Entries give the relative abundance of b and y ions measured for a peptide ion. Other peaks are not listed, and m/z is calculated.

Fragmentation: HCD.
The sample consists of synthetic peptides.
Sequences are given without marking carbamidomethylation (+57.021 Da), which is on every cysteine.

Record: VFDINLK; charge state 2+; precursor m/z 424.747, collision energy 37
147.113,650 (y1+);
247.144,100 (b2+);
260.197,1000 (y2+);
362.171,50 (b3+);
374.240,950 (y3+);
487.324,560 (y4+);
602.351,630 (y5+);
749.419,270 (y6+)

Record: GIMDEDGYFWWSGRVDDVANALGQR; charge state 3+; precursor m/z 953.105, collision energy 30
171.113,270 (b2+);
175.119,100 (y1+);
302.153,60 (b3+);
360.199,50 (y3+);
417.180,60 (b4+);
473.283,40 (y4+);
544.320,60 (y5+);
657.350,20 (y12++);
658.363,100 (y6+);
685.860,200 (y13++);
729.376,650 (y14++);
822.416,750 (y15++);
828.469,460 (y8+);
881.335,20 (b8+);
915.456,760 (y16++);
943.496,250 (y9+);
988.990,880 (y17++);
1058.522,90 (y10+);
1070.522,270 (y18++);
1099.032,1000 (y19++);
1156.546,670 (y20++);
1221.067,470 (y21++);
1278.581,730 (y22++);
1344.101,370 (y23++)

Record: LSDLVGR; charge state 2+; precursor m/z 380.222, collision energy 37
175.119,470 (y1+);
201.123,320 (b2+);
232.140,280 (y2+);
316.150,450 (b3+);
331.209,350 (y3+);
444.293,1000 (y4+);
559.320,490 (y5+);
646.352,730 (y6+)

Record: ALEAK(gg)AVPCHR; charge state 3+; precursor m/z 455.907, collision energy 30
175.119,60 (y1+);
185.128,140 (b2+);
285.134,170 (y4++);
312.178,40 (y2+);
314.177,80 (b5++);
385.208,40 (b4+);
472.209,70 (y3+);
491.256,70 (y7++);
526.775,70 (y8++);
569.261,1000 (y4+);
591.296,70 (y9++);
627.346,30 (b5+);
647.838,10 (y10++);
668.330,120 (y5+);
698.383,50 (b6+);
739.367,200 (y6+)

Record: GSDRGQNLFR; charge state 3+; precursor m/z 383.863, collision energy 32
145.061,120 (b2+);
175.119,470 (y1+);
218.139,20 (y3++);
322.187,1000 (y2+);
416.189,60 (b4+);
435.271,380 (y3+);
445.751,190 (y7++);
473.210,50 (b5+);
503.265,430 (y8++);
546.781,80 (y9++);
549.314,260 (y4+);
601.269,140 (b6+);
677.373,10 (y5+);
715.312,170 (b7+);
734.394,60 (y6+)

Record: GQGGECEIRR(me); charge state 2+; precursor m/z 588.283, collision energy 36
186.087,660 (b2+);
189.135,1000 (y1+);
243.109,120 (b3+);
300.130,30 (b4+);
374.200,530 (y5++);
429.173,20 (b5+);
438.721,20 (y6++);
458.320,140 (y3+);
467.232,150 (y7++);
495.743,440 (y8++);
559.772,140 (y9++);
587.362,40 (y4+);
747.393,30 (y5+);
831.330,20 (b8+);
933.457,20 (y7+);
987.431,280 (b9+);
990.479,140 (y8+)

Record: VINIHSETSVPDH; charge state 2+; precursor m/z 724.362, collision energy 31
156.077,1000 (y1+);
213.160,80 (b2+);
271.104,150 (y2+);
327.203,400 (b3+);
368.156,960 (y3+);
440.287,70 (b4+);
467.225,50 (y4+);
504.723,150 (y9++);
554.257,40 (y5+);
561.265,50 (y10++);
577.346,140 (b5+);
618.286,160 (y11++);
655.305,70 (y6+);
664.378,70 (b6+);
674.828,60 (y12++);
784.347,130 (y7+);
793.420,70 (b7+);
871.379,200 (y8+);
894.468,60 (b8+);
981.500,60 (b9+);
1008.438,250 (y9+);
1080.568,120 (b10+);
1235.565,60 (y11+);
1292.648,60 (b12+)

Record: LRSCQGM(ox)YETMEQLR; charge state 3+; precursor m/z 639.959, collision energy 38
175.119,360 (y1+);
270.192,80 (b2+);
288.203,90 (y2+);
351.671,120 (b6++);
357.224,20 (b3+);
416.262,260 (y3+);
425.189,40 (b7++);
517.255,110 (b4+);
545.304,440 (y4+);
645.314,150 (b5+);
676.345,440 (y5+);
702.335,680 (b6+);
777.392,1000 (y6+);
849.371,350 (b7+);
906.435,330 (y7+);
1012.434,60 (b8+);
1069.498,290 (y8+)

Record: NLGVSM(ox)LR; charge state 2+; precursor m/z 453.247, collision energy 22
228.134,340 (b2+);
285.156,120 (b3+);
288.203,10 (y2+);
384.224,50 (b4+);
396.226,80 (y7++);
435.238,20 (y3+);
522.270,260 (y4+);
621.339,100 (y5+);
678.360,1000 (y6+)

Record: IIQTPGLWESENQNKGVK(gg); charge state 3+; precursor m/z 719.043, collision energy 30
227.175,310 (b2+);
261.156,590 (y1+);
355.234,190 (b3+);
360.224,80 (y2+);
417.246,180 (y3+);
451.246,20 (y7++);
456.282,80 (b4+);
545.341,100 (y4+);
559.283,40 (y9++);
610.356,20 (b6+);
659.383,120 (y5+);
716.844,70 (y11++);
723.440,40 (b7+);
773.386,30 (y12++);
787.442,60 (y6+);
801.897,40 (y13++);
850.424,1000 (y14++);
900.947,300 (y15++);
964.977,60 (y16++);
1021.519,30 (y17++);
1030.528,50 (y8+);
1117.560,180 (y9+);
1246.602,120 (y10+);
1432.682,80 (y11+);
1545.766,10 (y12+);
1699.840,30 (y14+)

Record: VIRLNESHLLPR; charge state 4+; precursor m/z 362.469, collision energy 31
175.119,200 (y1+);
272.172,390 (y2+);
318.203,260 (y5++);
361.719,140 (y6++);
369.261,20 (b3+);
385.256,530 (y3+);
412.239,330 (y10+++);
426.240,120 (y7++);
449.933,680 (y11+++);
475.264,20 (b8++);
483.262,30 (y8++);
498.340,1000 (y4+);
539.804,30 (y9++);
635.399,150 (y5+);
722.431,40 (y6+);
725.430,10 (b6+);
812.462,40 (b7+);
851.473,40 (y7+)

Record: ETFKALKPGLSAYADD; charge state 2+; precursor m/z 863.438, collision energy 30
134.045,140 (y1+);
231.098,870 (b2+);
249.072,390 (y2+);
320.109,190 (y3+);
378.166,240 (b3+);
483.172,180 (y4+);
506.261,190 (b4+);
577.298,610 (b5+);
622.356,110 (b12++);
641.241,40 (y6+);
674.859,60 (y13++);
690.382,1000 (b6+);
703.888,110 (b13++);
739.406,110 (b14++);
748.393,110 (y14++);
796.920,260 (b15++);
818.477,230 (b7+);
908.400,890 (y9+);
915.530,40 (b8+);
972.551,90 (b9+);
1036.495,270 (y10+);
1085.635,100 (b10+);
1149.579,150 (y11+);
1172.667,70 (b11+);
1220.616,370 (y12+);
1243.704,120 (b12+);
1348.711,100 (y13+);
1406.768,60 (b13+)